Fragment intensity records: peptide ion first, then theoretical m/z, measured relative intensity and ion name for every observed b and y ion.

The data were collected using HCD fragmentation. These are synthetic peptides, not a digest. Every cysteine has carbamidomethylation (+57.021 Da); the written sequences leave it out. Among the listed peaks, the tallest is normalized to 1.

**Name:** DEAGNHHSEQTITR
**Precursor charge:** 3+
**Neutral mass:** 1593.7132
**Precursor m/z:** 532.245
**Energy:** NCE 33
175.119|0.05 = y1
245.077|0.50 = b2
245.653|0.01 = y4++
276.167|0.05 = y2
309.682|0.01 = y5++
316.114|0.04 = b3
373.135|0.01 = b4
381.152|0.02 = b7++
389.251|0.07 = y3
417.719|0.01 = y7++
424.668|0.01 = b8++
486.249|0.12 = y8++
487.178|0.01 = b5
489.189|0.02 = b9++
490.298|0.14 = y4
553.218|0.02 = b10++
554.778|0.16 = y9++
611.800|0.06 = y10++
618.357|0.14 = y5
624.237|0.01 = b6
640.311|0.38 = y11++
675.829|1.00 = y12++
740.350|0.02 = y13++
747.400|0.07 = y6
761.296|0.01 = b7
834.432|0.21 = y7
848.328|0.01 = b8
971.490|0.15 = y8
977.371|0.01 = b9

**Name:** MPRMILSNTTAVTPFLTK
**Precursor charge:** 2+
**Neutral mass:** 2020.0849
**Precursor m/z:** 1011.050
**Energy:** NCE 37
147.113|0.76 = y1
248.160|1.00 = y2
361.245|0.57 = y3
508.313|0.25 = y4
605.366|0.71 = y5
629.326|0.37 = b5
742.410|0.43 = b6
943.485|0.27 = b8
1044.533|0.18 = b9
1145.581|0.21 = b10
1216.618|0.71 = b11
1315.686|0.40 = b12
1416.734|0.53 = b13

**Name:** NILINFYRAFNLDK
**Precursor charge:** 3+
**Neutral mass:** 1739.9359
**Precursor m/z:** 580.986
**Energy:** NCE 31
147.113|0.09 = y1
228.134|0.21 = b2
262.140|0.08 = y2
341.218|0.07 = b3
375.224|0.03 = y3
489.267|0.02 = y4
513.772|0.02 = y8++
587.306|0.03 = y9++
644.328|0.21 = y10++
700.870|0.39 = y11++
707.372|0.02 = y6
757.412|1.00 = y12++
813.954|0.03 = y13++
863.473|0.01 = y7
1026.537|0.05 = y8
1173.605|0.02 = y9
1252.684|0.04 = b10
1287.648|0.06 = y10
1400.732|0.01 = y11

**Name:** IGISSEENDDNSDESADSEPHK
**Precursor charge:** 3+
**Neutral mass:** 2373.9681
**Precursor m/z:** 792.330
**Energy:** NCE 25
147.113|0.06 = y1
171.113|0.14 = b2
284.197|0.07 = b3
299.153|0.06 = y5++
371.229|0.12 = b4
381.224|0.33 = y3
392.185|0.11 = y7++
435.701|0.08 = y8++
597.299|0.16 = y5
658.273|0.07 = y12++
712.326|0.32 = y6
716.346|0.07 = b7
783.363|0.26 = y7
830.322|0.11 = y15++
870.395|0.39 = y8
894.843|0.20 = y16++
959.365|0.19 = y17++
999.438|0.19 = y9
1002.880|0.43 = y18++
1046.396|1.00 = y19++
1060.443|0.06 = b10
1102.939|0.08 = y20++
1114.465|0.17 = y10
1131.449|0.24 = y21++
1174.486|0.08 = b11
1201.497|0.10 = y11
1376.545|0.15 = b13
1430.567|0.06 = y13

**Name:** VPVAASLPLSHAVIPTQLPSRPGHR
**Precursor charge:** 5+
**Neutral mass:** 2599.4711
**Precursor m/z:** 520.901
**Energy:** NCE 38
175.119|0.36 = y1
197.128|0.37 = b2
233.630|0.01 = y4++
269.484|0.06 = y7+++
296.197|0.08 = b3
311.680|0.01 = y5++
312.178|0.02 = y2
355.196|0.10 = y6++
367.234|0.09 = b4
403.723|1.00 = y7++
415.899|0.02 = y11+++
438.271|0.07 = b5
460.265|0.32 = y8++
466.252|0.17 = y4
524.294|0.31 = y9++
525.303|0.11 = b6
536.811|0.13 = b11++
555.981|0.04 = y15+++
572.330|0.37 = b12++
574.818|0.20 = y10++
584.992|0.02 = y16+++
621.864|0.21 = b13++
623.344|0.39 = y11++
638.387|0.03 = b7
655.038|0.05 = y18+++
678.406|0.03 = b14++
679.886|0.06 = y12++
729.420|0.09 = y13++
745.422|0.02 = y21+++
764.939|0.12 = y14++
806.438|0.04 = y7
833.468|0.03 = y15++
876.984|0.04 = y16++
919.522|0.03 = y8
982.053|0.02 = y18++
1143.652|0.02 = b12
1242.720|0.04 = b13

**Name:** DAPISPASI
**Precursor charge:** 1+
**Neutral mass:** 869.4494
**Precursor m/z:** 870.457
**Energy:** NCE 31
132.102|0.01 = y1
187.071|0.02 = b2
219.134|0.16 = y2
284.124|0.27 = b3
290.171|0.07 = y3
387.224|1.00 = y4
397.208|0.10 = b4
474.256|0.41 = y5
484.240|0.14 = b5
581.293|0.02 = b6
652.330|0.02 = b7
684.393|0.25 = y7
739.362|0.02 = b8
755.430|0.01 = y8

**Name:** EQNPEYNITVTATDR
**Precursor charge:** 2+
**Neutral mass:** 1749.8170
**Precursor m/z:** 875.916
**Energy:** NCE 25
175.119|0.05 = y1
258.108|0.29 = b2
290.146|0.04 = y2
372.151|0.20 = b3
391.194|0.11 = y3
462.231|0.12 = y4
469.204|0.01 = b4
563.278|0.46 = y5
598.247|0.02 = b5
662.347|0.17 = y6
690.344|0.71 = y12++
747.365|0.38 = y13++
761.310|0.05 = b6
763.394|0.60 = y7
811.394|0.01 = y14++
875.353|0.03 = b7
876.479|0.22 = y8
988.437|0.05 = b8
990.521|0.54 = y9
1089.485|0.02 = b9
1153.585|0.37 = y10
1188.553|0.02 = b10
1282.627|0.10 = y11
1289.601|0.01 = b11
1379.680|1.00 = y12
1493.723|0.23 = y13